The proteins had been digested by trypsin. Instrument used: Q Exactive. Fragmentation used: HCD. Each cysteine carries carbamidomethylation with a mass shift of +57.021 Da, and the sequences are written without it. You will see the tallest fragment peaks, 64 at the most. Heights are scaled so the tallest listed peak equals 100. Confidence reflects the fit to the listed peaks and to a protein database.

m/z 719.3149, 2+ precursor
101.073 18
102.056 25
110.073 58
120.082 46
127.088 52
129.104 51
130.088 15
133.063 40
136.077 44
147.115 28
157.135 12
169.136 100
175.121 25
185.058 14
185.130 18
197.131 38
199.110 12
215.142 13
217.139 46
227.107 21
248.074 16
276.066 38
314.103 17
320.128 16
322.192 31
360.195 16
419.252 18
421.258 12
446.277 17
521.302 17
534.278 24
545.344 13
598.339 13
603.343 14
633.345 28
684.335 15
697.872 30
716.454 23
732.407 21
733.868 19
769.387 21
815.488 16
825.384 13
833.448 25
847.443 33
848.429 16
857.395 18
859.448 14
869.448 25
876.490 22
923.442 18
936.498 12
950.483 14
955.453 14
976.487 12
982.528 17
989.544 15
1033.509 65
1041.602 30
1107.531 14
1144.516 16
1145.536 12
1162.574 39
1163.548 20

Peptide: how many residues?
Residue count: 12.

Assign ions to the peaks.
175.121,y1 +R
419.252,y3 +ML
534.278,y4 +D
633.345,y5 +V
732.407,y6 +V
847.443,y7 +D
976.487,y8 +E
1033.509,y9 +G
276.066,b2 +DC
1145.536,y10-NH3
248.074,a2
102.056,imm(E)

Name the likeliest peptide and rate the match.
DCEGEDVVDMLR (99%)

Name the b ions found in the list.
b2.

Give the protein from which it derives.
Hexokinase HKDC1 (HKDC1, Q2TB90), residues 626 to 637.

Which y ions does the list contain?
y1, y3, y4, y5, y6, y7, y8 and y9.